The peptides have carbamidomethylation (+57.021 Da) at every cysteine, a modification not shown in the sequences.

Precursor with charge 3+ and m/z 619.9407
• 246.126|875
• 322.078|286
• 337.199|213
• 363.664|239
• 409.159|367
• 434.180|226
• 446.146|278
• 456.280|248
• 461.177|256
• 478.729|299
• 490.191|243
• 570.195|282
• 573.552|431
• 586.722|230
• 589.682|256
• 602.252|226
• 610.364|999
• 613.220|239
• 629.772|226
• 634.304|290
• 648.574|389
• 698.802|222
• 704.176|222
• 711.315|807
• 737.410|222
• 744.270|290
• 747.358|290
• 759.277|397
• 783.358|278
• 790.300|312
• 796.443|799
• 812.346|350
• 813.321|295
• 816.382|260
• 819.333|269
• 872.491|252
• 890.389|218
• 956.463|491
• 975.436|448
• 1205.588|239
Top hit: CLYCGTFCGEHQVVK (prob. 90%)
Mods: only the fixed ones; Precursor error: -0.3 ppm; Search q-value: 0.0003; Measured neutral mass: 1856.800 Da; Order not fixed by the main ion series: C1-Y3, C4-F7, G9-E10, H11-K15
Peak labels:
• 246.126|875 a2
• 322.078|286 ?
• 337.199|213 ?
• 363.664|239 ?
• 409.159|367 ?
• 434.180|226 ?
• 446.146|278 ?
• 456.280|248 y4-17
• 461.177|256 ?
• 478.729|299 y8^2
• 490.191|243 ?
• 570.195|282 ?
• 573.552|431 ?
• 586.722|230 ?
• 589.682|256 ?
• 602.252|226 ?
• 610.364|999 y5
• 613.220|239 ?
• 629.772|226 ?
• 634.304|290 ?
• 648.574|389 ?
• 698.802|222 ?
• 704.176|222 ?
• 711.315|807 y12^2
• 737.410|222 ?
• 744.270|290 ?
• 747.358|290 ?
• 759.277|397 ?
• 783.358|278 ?
• 790.300|312 ?
• 796.443|799 y7
• 812.346|350 ?
• 813.321|295 ?
• 816.382|260 ?
• 819.333|269 ?
• 872.491|252 ?
• 890.389|218 ?
• 956.463|491 y8
• 975.436|448 ?
• 1205.588|239 ?

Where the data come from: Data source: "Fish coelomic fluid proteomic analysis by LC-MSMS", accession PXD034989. Protease used: trypsin. The instrument used was timsTOF Pro.